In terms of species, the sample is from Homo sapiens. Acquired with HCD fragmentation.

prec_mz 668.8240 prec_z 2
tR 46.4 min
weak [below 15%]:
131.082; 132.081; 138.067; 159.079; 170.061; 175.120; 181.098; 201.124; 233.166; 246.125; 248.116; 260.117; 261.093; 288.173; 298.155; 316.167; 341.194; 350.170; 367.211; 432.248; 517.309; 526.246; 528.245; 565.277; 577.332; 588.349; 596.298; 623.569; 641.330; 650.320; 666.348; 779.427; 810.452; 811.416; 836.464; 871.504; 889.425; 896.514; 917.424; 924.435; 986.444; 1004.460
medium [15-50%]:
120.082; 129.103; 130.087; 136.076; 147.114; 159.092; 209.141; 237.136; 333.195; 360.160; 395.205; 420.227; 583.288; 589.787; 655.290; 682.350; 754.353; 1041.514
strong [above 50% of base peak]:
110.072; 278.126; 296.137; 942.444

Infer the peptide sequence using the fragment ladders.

Precursor: m/z 668.8240; charge: 2+; neutral mass: 1335.633 Da.

y-ion series, C-terminus onward, starting at 19.018 (water plus a proton):
y1 147.114: +128.096 = K
y2 333.195: +186.081 = W
y3 420.227: +87.032 = S
y4 583.288: +163.061 = Y
y5 682.350: +99.062 = V
y7 942.444: +260.094 = a gap, perhaps E + M
y8 1041.514: +99.070 = V
Last y -> MH+ (whole peptide): 295.13 = a gap that this step does not resolve

We read the b series from the N-terminus, starting from a proton (1.007):
b2 159.079: +158.072 = a gap, perhaps A + S, or G + T
b3 296.137: +137.058 = H
b4 395.205: +99.068 = V
b5 526.246: +131.041 = M
b6 655.290: +129.044 = E
b7 754.353: +99.063 = V
b8 917.424: +163.071 = Y
b9 1004.460: +87.036 = S
Final b -> MH+ less water: 314.17 = a gap, perhaps K + W

Sequence with mass gaps: <gap 158.072>HVMEVYSWK.

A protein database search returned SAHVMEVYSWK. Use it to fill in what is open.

158.072 Da is SA, whose residues add up to 158.069.
Peptide mass: 1335.628 Da (calculated).

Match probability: 99%
Peak annotations: 147.11 [y1]; 333.20 [y2]; 420.23 [y3]; 583.29 [y4]; 682.35 [y5]; 811.42 [y6]; 942.44 [y7]; 1041.51 [y8]; 589.79 [y9^2+]; 159.08 [b2]; 296.14 [b3]; 395.21 [b4]; 526.25 [b5]; 655.29 [b6]; 754.35 [b7]; 917.42 [b8]; 1004.46 [b9]; 129.10 [y1-H2O]; 130.09 [y1-NH3]; 316.17 [y2-NH3]; 565.28 [y4-H2O]; 924.44 [y7-H2O]; 278.13 [b3-H2O]; 986.44 [b9-H2O]; 131.08 [a2]; 367.21 [a4]; 889.43 [a8]; 209.14 [int HV-CO]; 237.14 [int HV]; 261.09 [int ME]; 360.16 [int VME]; 110.07 [immonium H]; 136.08 [immonium Y]; 159.09 [immonium W]